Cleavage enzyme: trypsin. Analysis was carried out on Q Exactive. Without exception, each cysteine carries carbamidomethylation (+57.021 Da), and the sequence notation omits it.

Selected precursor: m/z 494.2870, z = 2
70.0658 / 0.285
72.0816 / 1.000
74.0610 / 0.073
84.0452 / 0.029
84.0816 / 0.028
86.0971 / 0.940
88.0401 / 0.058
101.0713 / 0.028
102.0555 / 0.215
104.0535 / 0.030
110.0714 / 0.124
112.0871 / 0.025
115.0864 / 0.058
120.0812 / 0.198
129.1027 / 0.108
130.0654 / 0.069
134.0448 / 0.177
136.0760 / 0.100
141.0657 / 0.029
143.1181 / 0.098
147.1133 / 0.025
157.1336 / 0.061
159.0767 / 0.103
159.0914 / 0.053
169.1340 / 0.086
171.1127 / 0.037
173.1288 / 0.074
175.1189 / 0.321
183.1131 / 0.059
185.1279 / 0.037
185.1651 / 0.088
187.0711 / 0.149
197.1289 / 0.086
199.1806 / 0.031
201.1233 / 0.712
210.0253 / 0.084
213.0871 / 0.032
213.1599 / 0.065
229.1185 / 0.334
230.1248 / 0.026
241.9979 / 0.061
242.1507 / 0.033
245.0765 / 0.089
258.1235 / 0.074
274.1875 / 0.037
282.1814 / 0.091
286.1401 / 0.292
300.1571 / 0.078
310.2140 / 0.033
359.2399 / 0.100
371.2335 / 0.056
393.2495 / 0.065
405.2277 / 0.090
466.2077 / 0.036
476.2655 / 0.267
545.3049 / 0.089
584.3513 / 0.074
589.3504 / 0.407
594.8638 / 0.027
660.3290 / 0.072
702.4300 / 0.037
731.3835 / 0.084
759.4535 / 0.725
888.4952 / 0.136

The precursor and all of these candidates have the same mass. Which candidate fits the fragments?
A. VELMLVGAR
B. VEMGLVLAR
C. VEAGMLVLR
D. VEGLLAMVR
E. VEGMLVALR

Candidate D: VEGLLAMVR.

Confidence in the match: secure, 99%
Identified fragments: 175.1189 y1 | 274.1875 y2 | 405.2277 y3 | 476.2655 y4 | 589.3504 y5 | 702.4300 y6 | 759.4535 y7 | 888.4952 y8 | 229.1185 b2 | 286.1401 b3 | 230.1248 y4-NH3^2 | 201.1233 a2 | 143.1181 internal GL-CO | 157.1336 internal LA-CO | 159.0767 internal EG-CO | 171.1127 internal GL | 185.1279 internal LA | 187.0711 internal EG | 300.1571 internal EGL | 72.0816 imm(V) | 84.0452 imm(E-H2O) | 86.0971 imm(L/I) | 102.0555 imm(E) | 104.0535 imm(M) | 112.0871 imm(R-NH3)